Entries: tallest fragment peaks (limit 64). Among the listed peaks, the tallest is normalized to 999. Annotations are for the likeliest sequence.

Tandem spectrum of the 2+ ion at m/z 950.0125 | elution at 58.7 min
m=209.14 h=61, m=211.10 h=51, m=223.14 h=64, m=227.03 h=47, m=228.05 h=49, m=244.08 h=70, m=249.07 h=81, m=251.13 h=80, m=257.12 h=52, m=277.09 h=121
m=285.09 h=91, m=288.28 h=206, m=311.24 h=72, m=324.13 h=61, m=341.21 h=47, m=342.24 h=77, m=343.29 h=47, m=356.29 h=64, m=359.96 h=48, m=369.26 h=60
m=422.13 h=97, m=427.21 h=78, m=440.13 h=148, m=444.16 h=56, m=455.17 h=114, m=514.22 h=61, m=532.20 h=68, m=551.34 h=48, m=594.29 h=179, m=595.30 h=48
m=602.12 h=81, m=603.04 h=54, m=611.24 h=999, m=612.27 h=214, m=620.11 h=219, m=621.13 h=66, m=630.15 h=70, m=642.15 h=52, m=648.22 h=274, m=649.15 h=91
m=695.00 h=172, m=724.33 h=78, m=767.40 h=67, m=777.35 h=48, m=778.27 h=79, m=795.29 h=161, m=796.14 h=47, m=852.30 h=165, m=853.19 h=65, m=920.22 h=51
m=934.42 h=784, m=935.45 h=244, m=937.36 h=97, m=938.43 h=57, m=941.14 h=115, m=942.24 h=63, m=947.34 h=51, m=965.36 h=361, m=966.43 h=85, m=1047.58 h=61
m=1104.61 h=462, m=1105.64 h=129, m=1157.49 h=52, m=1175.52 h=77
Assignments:
288.28 y(2)
514.22 y(4)
611.24 y(5)
724.33 y(6)
934.42 y(8)
1047.58 y(9)
1104.61 y(10)
695.00 y(12)(2+)
277.09 b(2)
440.13 b(3)
648.22 b(5)
795.29 b(6)
852.30 b(7)
965.36 b(8)
1175.52 b(10)
594.29 y(5)-NH3
422.13 b(3)-H2O
630.15 b(5)-H2O
777.35 b(6)-H2O
947.34 b(8)-H2O
1157.49 b(10)-H2O
249.07 a(2)
767.40 a(6)
937.36 a(8)
941.14 parent-H2O(2+)
595.30 y(5)-NH3 iso1
612.27 y(5) iso1
649.15 b(5) iso1
796.14 b(6) iso1
853.19 b(7) iso1
935.45 y(8) iso1
966.43 b(8) iso1
1105.64 y(10) iso1
Assignment: EFYAHFGLPLIPPEIR, 0.99
PTMs: none
Molecular formula: C93H135N21O22
Precursor error: +0.7 ppm
Explained intensity: 74%
Neutral mass: 1898.010 Da
Order taken from the database: E1-F2, P9-L10, P13-E14, I15-R16

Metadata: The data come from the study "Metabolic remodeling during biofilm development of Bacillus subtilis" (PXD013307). The sample was prepared from Bacillus subtilis subsp. subtilis NCIB 3610 = ATCC 6051 = DSM 10. Conditions of this sample: strain: NCIB 3610; material: pellicle biofilm cells; time: 28 h. Enzyme used for proteolysis: trypsin. The fragments were produced by HCD. MS2 resolution: low (0.5 m/z tolerance).